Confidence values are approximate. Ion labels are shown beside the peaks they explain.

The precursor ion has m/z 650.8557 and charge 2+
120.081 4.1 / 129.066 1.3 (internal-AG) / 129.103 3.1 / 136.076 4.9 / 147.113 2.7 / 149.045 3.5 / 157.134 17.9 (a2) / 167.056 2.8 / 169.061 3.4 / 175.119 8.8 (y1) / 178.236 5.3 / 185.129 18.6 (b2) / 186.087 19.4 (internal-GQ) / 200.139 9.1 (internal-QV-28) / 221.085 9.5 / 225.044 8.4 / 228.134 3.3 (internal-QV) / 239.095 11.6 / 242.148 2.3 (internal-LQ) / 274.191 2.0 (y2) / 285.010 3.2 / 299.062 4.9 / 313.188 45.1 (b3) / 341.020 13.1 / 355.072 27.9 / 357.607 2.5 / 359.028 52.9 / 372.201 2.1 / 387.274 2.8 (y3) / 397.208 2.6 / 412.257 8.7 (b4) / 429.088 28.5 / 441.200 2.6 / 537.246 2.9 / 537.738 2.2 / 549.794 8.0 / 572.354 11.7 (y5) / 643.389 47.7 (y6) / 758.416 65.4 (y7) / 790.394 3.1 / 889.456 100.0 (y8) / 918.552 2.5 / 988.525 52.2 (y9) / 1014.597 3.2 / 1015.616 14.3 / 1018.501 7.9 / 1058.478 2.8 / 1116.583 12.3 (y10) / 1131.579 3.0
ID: ALQVMN(+0.98)AGQIVR (very strong)
PTMs: deamidation on N6; Molecular formula: C55H97N17O17S; Monoisotopic mass: 1299.6969 Da; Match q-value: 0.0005; Precursor neutral mass: 1299.697 Da

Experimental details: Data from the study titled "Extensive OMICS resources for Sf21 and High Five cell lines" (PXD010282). The study covers Spodoptera frugiperda and Trichoplusia ni. Sample conditions: strain: High Five; material: cells; extract: tryptic peptides, high pH reversed-phase prefractionated; method: MaxQuant Andromeda peak list, HCD FTMS. Proteolysis was carried out with trypsin. The software merged each recognised isotope cluster into one peak at charge 1.